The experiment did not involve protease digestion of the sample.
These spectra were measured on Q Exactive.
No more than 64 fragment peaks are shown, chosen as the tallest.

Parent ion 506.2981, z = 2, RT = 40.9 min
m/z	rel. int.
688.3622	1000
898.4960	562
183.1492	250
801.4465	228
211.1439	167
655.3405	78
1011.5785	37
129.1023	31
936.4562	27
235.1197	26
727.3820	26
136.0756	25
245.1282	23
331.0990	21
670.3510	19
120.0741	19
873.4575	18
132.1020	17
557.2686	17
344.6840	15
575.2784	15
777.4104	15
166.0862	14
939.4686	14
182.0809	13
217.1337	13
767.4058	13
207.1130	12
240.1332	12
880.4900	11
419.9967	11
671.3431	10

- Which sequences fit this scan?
  IPIPRSESL - firm

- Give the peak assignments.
  y(1) 132.1020; a(2) 183.1492; b(2) 211.1439; y(6)^2 344.6840; int(PRSES) 557.2686; y(6)-H2O 670.3510; y(6) 688.3622; y(7) 801.4465; b(8) 880.4900; y(8) 898.4960; p 1011.5785

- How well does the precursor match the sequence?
  That is an error of +5.5 ppm, since the calculated m/z is 506.2953.

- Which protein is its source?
  von Willebrand factor A domain-containing protein 8 (VWA8, A3KMH1), residues 1466 to 1474.

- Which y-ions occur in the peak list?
  y1, y6, y7 and y8.

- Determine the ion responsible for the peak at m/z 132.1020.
  The peak at m/z 132.1020 belongs to y(1), i.e. the last residue (L), charge 1+.